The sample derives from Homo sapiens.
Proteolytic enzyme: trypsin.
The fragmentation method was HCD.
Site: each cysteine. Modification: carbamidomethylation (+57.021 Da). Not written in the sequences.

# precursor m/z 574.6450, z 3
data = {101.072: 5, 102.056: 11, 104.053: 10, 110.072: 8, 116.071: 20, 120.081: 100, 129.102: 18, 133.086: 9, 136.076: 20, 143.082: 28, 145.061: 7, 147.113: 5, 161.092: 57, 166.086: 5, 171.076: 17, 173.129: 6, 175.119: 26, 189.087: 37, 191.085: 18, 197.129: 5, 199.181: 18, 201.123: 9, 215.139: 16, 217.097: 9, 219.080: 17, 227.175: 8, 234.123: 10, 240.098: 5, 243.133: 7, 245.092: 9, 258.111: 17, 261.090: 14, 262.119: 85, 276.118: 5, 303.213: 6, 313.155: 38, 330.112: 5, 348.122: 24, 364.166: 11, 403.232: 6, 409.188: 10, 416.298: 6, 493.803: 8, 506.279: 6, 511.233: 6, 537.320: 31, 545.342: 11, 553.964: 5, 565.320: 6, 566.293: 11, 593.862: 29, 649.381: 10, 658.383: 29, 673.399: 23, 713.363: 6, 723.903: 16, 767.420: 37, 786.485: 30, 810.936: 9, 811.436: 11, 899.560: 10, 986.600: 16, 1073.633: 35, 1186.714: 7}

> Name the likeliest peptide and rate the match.
TSSMEISSILQELKR
Reliability: 0.99

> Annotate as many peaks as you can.
- imm(Q), 101.07
- imm(E), 102.06
- imm(M), 104.05
- a2, 161.09
- b2-H2O, 171.08
- internal IS-CO, 173.13
- y1, 175.12
- b2, 189.09
- internal SM-CO, 191.09
- internal IL-CO, 199.18
- internal IS, 201.12
- internal EI-CO, 215.14
- internal SM, 219.08
- internal IL, 227.18
- internal EI, 243.13
- b3-H2O, 258.11
- internal ME, 261.09
- b3, 276.12
- y2, 303.21
- internal SME-H2O, 330.11
- internal SME, 348.12
- y3, 416.30
- y8++, 493.80
- y9++, 537.32
- y4, 545.34
- y10++, 593.86
- y11-H2O++, 649.38
- y11++, 658.38
- y5, 673.40
- y12++, 723.90
- y13++, 767.42
- y6, 786.49
- y14++, 810.94
- y14++ isotope, 811.44
- y7, 899.56
- y8, 986.60
- y9, 1073.63
- y10, 1186.71